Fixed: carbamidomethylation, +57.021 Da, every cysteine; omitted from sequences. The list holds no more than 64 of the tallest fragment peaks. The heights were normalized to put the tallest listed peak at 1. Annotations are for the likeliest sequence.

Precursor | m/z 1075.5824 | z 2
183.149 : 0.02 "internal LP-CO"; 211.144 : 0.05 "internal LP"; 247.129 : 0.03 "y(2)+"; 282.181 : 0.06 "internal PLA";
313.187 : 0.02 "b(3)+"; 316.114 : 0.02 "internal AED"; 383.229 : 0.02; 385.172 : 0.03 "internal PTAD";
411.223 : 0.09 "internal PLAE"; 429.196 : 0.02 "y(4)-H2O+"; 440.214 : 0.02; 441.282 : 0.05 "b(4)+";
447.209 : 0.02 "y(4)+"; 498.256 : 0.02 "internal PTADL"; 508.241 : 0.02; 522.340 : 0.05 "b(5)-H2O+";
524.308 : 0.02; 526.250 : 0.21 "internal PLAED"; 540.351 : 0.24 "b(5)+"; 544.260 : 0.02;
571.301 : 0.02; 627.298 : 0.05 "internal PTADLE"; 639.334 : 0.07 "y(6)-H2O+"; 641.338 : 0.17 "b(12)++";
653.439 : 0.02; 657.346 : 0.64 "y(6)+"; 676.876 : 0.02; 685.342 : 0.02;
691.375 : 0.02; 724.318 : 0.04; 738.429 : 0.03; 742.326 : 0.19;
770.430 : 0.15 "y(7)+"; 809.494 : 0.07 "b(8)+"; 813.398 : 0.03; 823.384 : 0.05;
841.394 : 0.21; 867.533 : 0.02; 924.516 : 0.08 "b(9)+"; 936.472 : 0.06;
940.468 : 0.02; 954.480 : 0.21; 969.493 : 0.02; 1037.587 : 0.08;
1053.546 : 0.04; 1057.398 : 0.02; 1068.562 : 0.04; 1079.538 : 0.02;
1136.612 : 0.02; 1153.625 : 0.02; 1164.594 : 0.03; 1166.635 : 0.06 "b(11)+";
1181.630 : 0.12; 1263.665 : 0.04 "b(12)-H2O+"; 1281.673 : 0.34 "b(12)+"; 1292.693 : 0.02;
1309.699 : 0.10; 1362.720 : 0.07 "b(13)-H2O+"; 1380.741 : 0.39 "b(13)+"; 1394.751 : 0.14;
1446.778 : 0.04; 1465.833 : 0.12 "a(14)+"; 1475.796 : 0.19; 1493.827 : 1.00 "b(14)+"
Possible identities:
* LAQKVPTADLEDVLPLAEDI | 99%
Modified residues: none | Explained intensity: 68% | Cleavages seen: 11 of 19 | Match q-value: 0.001 | Source protein: Vitamin D-binding protein (GC, P02774)

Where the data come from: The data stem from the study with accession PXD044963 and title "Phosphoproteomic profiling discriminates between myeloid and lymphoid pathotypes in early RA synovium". Sample: Homo sapiens. Recorded for this sample: material: synovial tissue biopsy; clinical group: rheumatoid arthritis, lymphoid pathotype; treatment: none (treatment-naive); extract: total proteome. The protease used was trypsin. Instrument for these spectra: Q Exactive.